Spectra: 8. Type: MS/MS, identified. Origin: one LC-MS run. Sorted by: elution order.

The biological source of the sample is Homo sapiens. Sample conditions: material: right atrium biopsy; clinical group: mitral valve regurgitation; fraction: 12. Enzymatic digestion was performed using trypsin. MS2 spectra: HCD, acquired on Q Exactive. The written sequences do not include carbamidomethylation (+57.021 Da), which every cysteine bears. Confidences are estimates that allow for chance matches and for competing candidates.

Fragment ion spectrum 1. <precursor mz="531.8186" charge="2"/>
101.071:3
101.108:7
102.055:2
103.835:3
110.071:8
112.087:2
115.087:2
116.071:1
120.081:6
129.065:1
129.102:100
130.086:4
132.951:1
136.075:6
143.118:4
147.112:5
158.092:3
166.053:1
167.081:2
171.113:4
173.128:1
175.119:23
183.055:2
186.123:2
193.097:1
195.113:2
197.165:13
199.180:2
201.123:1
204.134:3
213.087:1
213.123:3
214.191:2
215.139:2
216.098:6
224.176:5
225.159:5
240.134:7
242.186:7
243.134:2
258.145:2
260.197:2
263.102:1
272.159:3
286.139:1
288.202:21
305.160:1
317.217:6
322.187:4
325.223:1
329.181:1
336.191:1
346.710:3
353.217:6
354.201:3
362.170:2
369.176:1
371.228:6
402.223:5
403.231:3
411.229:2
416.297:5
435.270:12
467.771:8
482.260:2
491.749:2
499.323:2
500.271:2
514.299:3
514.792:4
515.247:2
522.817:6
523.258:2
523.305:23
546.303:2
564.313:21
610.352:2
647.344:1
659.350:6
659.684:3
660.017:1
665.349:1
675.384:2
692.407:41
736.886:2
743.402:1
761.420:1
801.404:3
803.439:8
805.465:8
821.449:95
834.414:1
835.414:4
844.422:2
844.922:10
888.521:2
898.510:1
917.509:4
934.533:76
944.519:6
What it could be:
#1 KLEKELFR [near certain, 99%]
Formula: C49H83N13O13 | Monoisotopic mass: 1061.6233 Da | Share of listed intensity explained: 58% | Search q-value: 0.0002
Annotated peaks: a1 (101.108), imm E (102.055), imm R-NH3 (112.087), imm F (120.081), y1-NH3 (158.092), y1 (175.119), a2 (214.191), int. LE-CO (215.139), b2-H2O (224.176), b2-NH3 (225.159), int. EK-H2O (240.134), b2 (242.186), int. LE (243.134), int. EK (258.145), y2-NH3 (305.160), y2 (322.187), y5++ (346.710), b3-H2O (353.217), b3-NH3 (354.201), b3 (371.228), y6-H2O++ (402.223), y6++ (411.229), y3 (435.270), y7++ (467.771), b4 (499.323), int. LEKE (500.271), precursor-H2O++ (522.817), precursor-NH3++ (523.305), y4-H2O (546.303), y4 (564.313), b5-H2O (610.352), y5-NH3 (675.384), y5 (692.407), y6-H2O (803.439), y6 (821.449), b7 (888.521), y7-NH3 (917.509), y7 (934.533)

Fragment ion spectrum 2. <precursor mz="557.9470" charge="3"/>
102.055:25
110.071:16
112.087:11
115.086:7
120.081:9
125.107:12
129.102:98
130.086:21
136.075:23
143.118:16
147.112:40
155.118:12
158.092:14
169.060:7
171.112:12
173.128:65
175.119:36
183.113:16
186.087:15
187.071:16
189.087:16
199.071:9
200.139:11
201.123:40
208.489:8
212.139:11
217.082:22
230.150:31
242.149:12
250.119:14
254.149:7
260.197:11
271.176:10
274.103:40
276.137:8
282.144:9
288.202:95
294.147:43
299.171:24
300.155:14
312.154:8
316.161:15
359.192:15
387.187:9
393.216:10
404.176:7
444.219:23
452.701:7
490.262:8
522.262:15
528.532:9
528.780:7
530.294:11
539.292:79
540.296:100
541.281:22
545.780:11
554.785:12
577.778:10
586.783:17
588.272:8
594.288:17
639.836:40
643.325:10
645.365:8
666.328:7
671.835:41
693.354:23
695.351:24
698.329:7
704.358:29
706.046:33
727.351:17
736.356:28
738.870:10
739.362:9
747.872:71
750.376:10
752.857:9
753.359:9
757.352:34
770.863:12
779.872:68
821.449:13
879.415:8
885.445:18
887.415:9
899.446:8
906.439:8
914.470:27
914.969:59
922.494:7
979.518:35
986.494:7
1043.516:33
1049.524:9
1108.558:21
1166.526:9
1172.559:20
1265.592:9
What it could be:
#1 LSEGLEGTKYSNVM[Oxidation]K [near certain, 99%]
Formula: C71H118N18O26S | Monoisotopic mass: 1670.8185 Da | Share of listed intensity explained: 53% | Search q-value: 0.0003
Annotated peaks: imm E (102.055), y1-H2O (129.102), y1-NH3 (130.086), imm Y (136.075), y1 (147.112), a2 (173.128), b2-H2O (183.113), b2 (201.123), y2-CH4SO (230.150), int. SEG (274.103), y2-H2O (276.137), int. EGL-H2O (282.144), y2 (294.147), int. EGL (300.155), b3-H2O (312.154), a4 (359.192), b4 (387.187), y3 (393.216), y9-CH4SO++ (490.262), y9++ (522.262), y5-CH4SO (530.294), y10-CH4SO++ (554.785), y10-H2O++ (577.778), y10++ (586.783), y5 (594.288), y12-CH4SO++ (639.836), y11++ (643.325), y12++ (671.835), y6-CH4SO (693.354), y13-CH4SO++ (704.358), y13-H2O++ (727.351), y13++ (736.356), y14-CH4SO++ (747.872), y6 (757.352), y14-H2O++ (770.863), y14++ (779.872), y7-CH4SO (821.449), y7 (885.445), y8-CH4SO (922.494), y9-CH4SO (979.518), y8 (986.494), y9 (1043.516), y10-CH4SO (1108.558), y10 (1172.559)

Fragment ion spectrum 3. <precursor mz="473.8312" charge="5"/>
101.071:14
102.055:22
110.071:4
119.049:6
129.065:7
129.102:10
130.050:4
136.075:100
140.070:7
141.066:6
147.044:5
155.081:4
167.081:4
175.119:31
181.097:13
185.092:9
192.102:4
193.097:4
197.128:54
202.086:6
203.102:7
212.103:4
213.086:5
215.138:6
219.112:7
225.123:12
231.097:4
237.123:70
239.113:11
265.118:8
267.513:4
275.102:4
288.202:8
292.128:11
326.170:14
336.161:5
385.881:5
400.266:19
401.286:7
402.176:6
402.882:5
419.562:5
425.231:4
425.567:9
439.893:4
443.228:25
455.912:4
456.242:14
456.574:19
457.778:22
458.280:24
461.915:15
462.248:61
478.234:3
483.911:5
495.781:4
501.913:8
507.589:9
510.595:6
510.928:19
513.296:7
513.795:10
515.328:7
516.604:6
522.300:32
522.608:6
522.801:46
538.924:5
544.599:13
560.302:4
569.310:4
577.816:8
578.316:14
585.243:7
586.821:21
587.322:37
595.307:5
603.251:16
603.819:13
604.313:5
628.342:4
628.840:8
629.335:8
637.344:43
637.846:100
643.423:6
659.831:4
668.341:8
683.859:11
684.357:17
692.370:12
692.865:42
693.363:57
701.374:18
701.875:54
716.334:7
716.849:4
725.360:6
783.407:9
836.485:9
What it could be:
#1 THYSNIEANESEEVRQFRR [near certain, 99%]
Formula: C99H153N33O35 | Monoisotopic mass: 2364.1207 Da | Share of listed intensity explained: 19% | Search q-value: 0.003
Annotated peaks: imm Q (101.071), imm E (102.055), imm H (110.071), imm Y (136.075), y1 (175.119), b2 (239.113), b3 (402.176), y9+++ (402.882), y11+++ (483.911), y7++ (495.781), y12+++ (507.589), y8++ (560.302), b5-H2O (585.243), y9-NH3++ (595.307), b5 (603.251), y9++ (603.819), y10-NH3++ (659.831), y10++ (668.341), b6 (716.334), y11-NH3++ (716.849), y11++ (725.360)

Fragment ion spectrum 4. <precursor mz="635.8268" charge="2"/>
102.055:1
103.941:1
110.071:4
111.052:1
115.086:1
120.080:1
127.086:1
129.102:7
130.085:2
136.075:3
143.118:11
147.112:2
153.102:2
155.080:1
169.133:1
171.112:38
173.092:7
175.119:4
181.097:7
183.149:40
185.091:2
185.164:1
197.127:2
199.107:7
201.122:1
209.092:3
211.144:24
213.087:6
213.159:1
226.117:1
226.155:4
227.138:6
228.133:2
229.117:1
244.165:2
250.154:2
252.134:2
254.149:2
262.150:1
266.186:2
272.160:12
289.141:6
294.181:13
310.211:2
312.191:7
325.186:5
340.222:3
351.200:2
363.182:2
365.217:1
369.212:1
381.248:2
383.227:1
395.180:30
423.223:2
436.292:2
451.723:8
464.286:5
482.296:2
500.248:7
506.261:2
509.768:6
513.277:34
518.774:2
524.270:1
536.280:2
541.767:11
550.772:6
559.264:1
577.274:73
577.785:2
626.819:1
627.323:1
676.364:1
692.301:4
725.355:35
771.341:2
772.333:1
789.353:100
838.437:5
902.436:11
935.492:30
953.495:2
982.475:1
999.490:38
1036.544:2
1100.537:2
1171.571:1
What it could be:
#1 VATPLPDPM[Oxidation]ASR [near certain, 99%]
Formula: C54H91N15O18S | Monoisotopic mass: 1269.6387 Da | Share of listed intensity explained: 87% | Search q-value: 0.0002
Annotated peaks: a2 (143.118), b2-H2O (153.102), int. AT-H2O (155.080), b2 (171.112), int. AT (173.092), y1 (175.119), int. TP-H2O (181.097), int. PL-CO (183.149), int. PD-CO (185.091), int. TP (199.107), int. PL (211.144), int. PD (213.087), a3 (244.165), b3-H2O (254.149), y2 (262.150), b3 (272.160), int. TPL-H2O (294.181), int. TPL (312.191), b4-H2O (351.200), y7-CH4SO++ (363.182), b4 (369.212), int. ATPL (383.227), y7++ (395.180), int. PLPD (423.223), y8++ (451.723), b5-H2O (464.286), b5 (482.296), y9++ (500.248), y5-CH4SO (513.277), y10-CH4SO++ (518.774), y10-H2O++ (541.767), y10++ (550.772), y5-H2O (559.264), y5 (577.274), precursor-H2O++ (626.819), precursor-H2O++ isotope (627.323), b7-H2O (676.364), y6 (692.301), y7-CH4SO (725.355), y7-H2O (771.341), y7-NH3 (772.333), y7 (789.353), y8-CH4SO (838.437), y8 (902.436), y9-CH4SO (935.492), y9 (999.490), y10-CH4SO (1036.544), y10 (1100.537), y11 (1171.571)

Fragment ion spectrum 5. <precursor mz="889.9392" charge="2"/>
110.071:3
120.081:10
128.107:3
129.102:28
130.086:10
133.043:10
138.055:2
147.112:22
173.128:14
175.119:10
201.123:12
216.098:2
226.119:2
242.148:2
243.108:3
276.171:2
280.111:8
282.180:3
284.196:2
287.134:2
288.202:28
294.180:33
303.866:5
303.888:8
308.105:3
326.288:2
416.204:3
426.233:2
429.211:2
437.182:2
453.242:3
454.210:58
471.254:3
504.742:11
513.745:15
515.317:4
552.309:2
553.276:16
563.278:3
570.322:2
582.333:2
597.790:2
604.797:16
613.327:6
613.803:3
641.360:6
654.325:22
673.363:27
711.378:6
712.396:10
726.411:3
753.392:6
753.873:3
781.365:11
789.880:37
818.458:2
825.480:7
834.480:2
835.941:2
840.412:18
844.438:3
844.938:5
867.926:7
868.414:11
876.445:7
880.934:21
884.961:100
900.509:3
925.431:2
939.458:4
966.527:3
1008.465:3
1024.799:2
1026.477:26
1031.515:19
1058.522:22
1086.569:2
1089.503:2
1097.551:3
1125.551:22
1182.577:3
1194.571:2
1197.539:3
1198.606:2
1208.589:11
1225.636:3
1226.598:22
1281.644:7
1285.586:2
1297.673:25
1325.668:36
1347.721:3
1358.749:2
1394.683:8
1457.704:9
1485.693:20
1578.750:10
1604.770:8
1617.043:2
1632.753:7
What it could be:
#1 VTPQREEGEVTVCFK [near certain, 99%]
Formula: C76H123N21O26S | Monoisotopic mass: 1777.8669 Da | Share of listed intensity explained: 62% | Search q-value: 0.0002
Annotated peaks: imm F (120.081), y1-H2O (129.102), y1-NH3 (130.086), imm C(cam) (133.043), y1 (147.112), a2 (173.128), b2 (201.123), int. PQ (226.119), y2-H2O (276.171), int. CF-CO (280.111), y2 (294.180), int. CF (308.105), b4 (426.233), y3-NH3 (437.182), y3 (454.210), b9-H2O++ (504.742), b9++ (513.745), y4 (553.276), b10++ (563.278), b5 (582.333), b11-H2O++ (604.797), b11++ (613.803), y5 (654.325), b6 (711.378), y6 (753.392), y13-NH3++ (781.365), y13++ (789.880), b7 (840.412), precursor-H2O++ (880.934), y8 (939.458), b9-H2O (1008.465), b9 (1026.477), a10 (1097.551), b10 (1125.551), y10 (1197.539), a11 (1198.606), b11-H2O (1208.589), b11 (1226.598), a12 (1297.673), b12 (1325.668), a13 (1457.704), b13 (1485.693), y13 (1578.750), a14 (1604.770), b14 (1632.753)

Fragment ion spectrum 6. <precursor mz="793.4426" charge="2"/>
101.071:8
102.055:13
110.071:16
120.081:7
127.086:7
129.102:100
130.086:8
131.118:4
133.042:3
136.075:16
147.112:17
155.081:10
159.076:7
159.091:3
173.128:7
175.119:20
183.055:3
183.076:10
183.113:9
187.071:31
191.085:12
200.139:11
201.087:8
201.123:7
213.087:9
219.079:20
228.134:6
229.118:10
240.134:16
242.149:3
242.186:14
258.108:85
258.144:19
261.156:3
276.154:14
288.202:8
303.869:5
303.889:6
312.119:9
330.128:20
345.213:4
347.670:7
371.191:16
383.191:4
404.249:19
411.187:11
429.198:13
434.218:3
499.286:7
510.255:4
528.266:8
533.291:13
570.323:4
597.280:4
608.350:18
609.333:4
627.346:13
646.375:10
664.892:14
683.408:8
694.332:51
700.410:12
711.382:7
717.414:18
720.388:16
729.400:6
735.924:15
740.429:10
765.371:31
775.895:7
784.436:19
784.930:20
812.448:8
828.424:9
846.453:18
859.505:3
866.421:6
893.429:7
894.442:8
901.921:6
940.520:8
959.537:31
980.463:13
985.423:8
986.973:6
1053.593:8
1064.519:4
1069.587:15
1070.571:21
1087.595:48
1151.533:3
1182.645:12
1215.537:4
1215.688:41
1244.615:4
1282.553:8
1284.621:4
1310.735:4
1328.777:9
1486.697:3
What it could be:
#1 DAALKQLEALEKEK [near certain, 99%]
Formula: C69H120N18O24 | Monoisotopic mass: 1584.8723 Da | Share of listed intensity explained: 59% | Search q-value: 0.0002
Annotated peaks: imm Q (101.071), imm E (102.055), y1-H2O (129.102), y1-NH3 (130.086), y1 (147.112), a2 (159.076), int. EA-H2O (183.076), b2 (187.071), int. EA (201.087), int. QL (242.149), int. LK (242.186), b3 (258.108), y2-H2O (258.144), y2 (276.154), b4 (371.191), y3 (404.249), b5 (499.286), y4 (533.291), y10++ (608.350), b6-H2O (609.333), b6 (627.346), y5 (646.375), y11++ (664.892), y12++ (700.410), b13-H2O++ (711.382), y6 (717.414), b13++ (720.388), y13++ (735.924), b7 (740.429), precursor-H2O++ (784.436), precursor-NH3++ (784.930), y7 (846.453), y8 (959.537), b10 (1053.593), y9-H2O (1069.587), y9-NH3 (1070.571), y9 (1087.595), y10 (1215.688), b12 (1310.735), y11 (1328.777)

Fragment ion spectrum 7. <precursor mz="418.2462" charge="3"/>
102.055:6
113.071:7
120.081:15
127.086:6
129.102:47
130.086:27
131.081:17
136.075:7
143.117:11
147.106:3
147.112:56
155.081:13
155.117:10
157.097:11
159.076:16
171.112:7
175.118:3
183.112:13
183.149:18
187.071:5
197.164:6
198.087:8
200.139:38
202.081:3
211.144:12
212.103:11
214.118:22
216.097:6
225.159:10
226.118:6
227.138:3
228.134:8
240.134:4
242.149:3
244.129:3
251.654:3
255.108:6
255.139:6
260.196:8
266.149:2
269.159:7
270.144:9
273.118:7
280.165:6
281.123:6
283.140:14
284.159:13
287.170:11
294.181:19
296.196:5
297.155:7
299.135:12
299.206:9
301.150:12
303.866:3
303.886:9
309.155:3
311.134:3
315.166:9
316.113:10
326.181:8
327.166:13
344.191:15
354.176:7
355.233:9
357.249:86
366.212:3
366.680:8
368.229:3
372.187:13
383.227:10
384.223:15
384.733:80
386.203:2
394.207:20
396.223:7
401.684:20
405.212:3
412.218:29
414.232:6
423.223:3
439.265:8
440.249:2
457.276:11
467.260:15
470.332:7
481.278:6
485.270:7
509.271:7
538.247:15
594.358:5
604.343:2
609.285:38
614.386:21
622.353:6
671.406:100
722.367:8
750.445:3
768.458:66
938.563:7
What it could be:
#1 ASGVGLPGGSLPIK [near certain, 99%]
Formula: C56H97N15O17 | Monoisotopic mass: 1251.7187 Da | Share of listed intensity explained: 62% | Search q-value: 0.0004
Annotated peaks: int. PG-CO (127.086), y1-H2O (129.102), y1-NH3 (130.086), a2 (131.081), int. GL-CO (143.117), y1 (147.112), int. PG (155.081), int. GV (157.097), b2 (159.076), int. GL (171.112), int. LP-CO (183.149), b3-H2O (198.087), int. GGS (202.081), int. LP (211.144), int. PGG (212.103), int. GVG (214.118), b3 (216.097), int. SGV-H2O (226.118), int. SGV (244.129), y2 (260.196), a4 (287.170), b4-H2O (297.155), int. PGGS (299.135), int. SGVG (301.150), b4 (315.166), a5 (344.191), b5-H2O (354.176), y3 (357.249), b5 (372.187), y8++ (384.733), int. PGGSL (412.218), a6 (457.276), b6-H2O (467.260), y4 (470.332), b6 (485.270), int. PGGSLP (509.271), y6 (614.386), y7 (671.406), y8-H2O (750.445), y8 (768.458), y10 (938.563)

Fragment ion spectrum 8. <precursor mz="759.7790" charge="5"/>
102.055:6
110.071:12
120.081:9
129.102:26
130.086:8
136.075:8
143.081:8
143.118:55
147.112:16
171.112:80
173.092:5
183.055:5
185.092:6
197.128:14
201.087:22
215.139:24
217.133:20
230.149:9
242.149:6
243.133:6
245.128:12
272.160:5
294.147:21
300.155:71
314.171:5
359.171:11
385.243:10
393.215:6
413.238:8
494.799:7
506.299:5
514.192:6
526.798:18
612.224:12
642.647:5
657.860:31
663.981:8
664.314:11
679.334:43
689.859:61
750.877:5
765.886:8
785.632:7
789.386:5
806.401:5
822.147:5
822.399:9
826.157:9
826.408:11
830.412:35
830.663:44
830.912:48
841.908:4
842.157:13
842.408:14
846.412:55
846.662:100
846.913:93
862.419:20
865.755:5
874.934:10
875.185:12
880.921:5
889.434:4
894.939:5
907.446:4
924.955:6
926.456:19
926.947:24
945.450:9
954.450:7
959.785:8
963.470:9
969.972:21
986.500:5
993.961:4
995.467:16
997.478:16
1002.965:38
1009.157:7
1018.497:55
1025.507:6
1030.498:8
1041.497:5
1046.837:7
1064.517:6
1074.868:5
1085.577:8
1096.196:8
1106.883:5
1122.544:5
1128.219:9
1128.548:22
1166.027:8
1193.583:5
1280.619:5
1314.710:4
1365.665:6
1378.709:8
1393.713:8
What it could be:
#1 VAEIPFNSTNKYQLSIHETEDPNDNRYLLVM[Oxidation]K [very likely, 90%]
Formula: C167H260N44O55S | Monoisotopic mass: 3793.8621 Da | Share of listed intensity explained: 37% | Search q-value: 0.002
Annotated peaks: imm E (102.055), imm H (110.071), imm F (120.081), y1-H2O (129.102), y1-NH3 (130.086), imm Y (136.075), a2 (143.118), y1 (147.112), b2 (171.112), y2-CH4SO (230.149), a3 (272.160), y2 (294.147), b3 (300.155), int. AEI (314.171), int. PFN (359.171), a4 (385.243), y3 (393.215), b4 (413.238), y8-CH4SO++ (494.799), y4 (506.299), y8++ (526.798), y11-CH4SO++ (657.860), y16+++ (663.981), y16+++ isotope (664.314), y11++ (689.859), y14++ (862.419), y16-CH4SO++ (963.470), y16++ (995.467), y26+++ (1046.837), y28+++ (1128.219), y28+++ isotope (1128.548), y11-CH4SO (1314.710), y11 (1378.709)